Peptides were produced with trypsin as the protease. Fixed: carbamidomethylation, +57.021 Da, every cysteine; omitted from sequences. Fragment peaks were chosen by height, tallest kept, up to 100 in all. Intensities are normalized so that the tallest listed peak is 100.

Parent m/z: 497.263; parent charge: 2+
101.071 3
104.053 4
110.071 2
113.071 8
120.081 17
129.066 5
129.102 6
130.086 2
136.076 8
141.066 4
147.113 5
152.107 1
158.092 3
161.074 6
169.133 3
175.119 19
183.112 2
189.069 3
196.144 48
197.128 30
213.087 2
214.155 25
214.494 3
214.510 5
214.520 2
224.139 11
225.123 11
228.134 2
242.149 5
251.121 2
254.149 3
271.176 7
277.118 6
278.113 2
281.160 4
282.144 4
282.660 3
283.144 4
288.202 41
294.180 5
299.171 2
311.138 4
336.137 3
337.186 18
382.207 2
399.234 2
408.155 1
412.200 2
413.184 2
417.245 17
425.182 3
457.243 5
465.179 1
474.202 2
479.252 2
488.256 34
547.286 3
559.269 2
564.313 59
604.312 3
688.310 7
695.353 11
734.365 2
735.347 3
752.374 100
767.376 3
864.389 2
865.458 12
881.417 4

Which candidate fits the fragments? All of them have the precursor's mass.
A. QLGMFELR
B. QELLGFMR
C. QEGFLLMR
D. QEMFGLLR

A, namely QLGMFELR. The number of matched b and y ions is 10 for A, 2 for B, 2 for C and 3 for D.

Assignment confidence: 0.99
Peaks accounted for: 101.07 a1, 104.05 M immonium, 120.08 F immonium, 158.09 y1-NH3, 161.07 internal-GM-CO, 175.12 y1, 189.07 internal-GM, 214.16 a2, 224.14 b2-H2O, 225.12 b2-NH3, 242.15 b2, 271.18 a3, 277.12 internal-FE, 281.16 b3-H2O, 282.14 b3-NH3, 282.66 y4^2, 288.20 y2, 299.17 b3, 336.14 internal-GMF, 399.23 y3-H2O, 408.16 internal-MFE, 412.20 b4-H2O, 413.18 b4-NH3, 417.25 y3, 465.18 internal-GMFE, 488.26 parent-H2O^2, 547.29 y4-NH3, 559.27 b5-H2O, 564.31 y4, 688.31 b6-H2O, 695.35 y5, 734.37 y6-H2O, 735.35 y6-NH3, 752.37 y6, 865.46 y7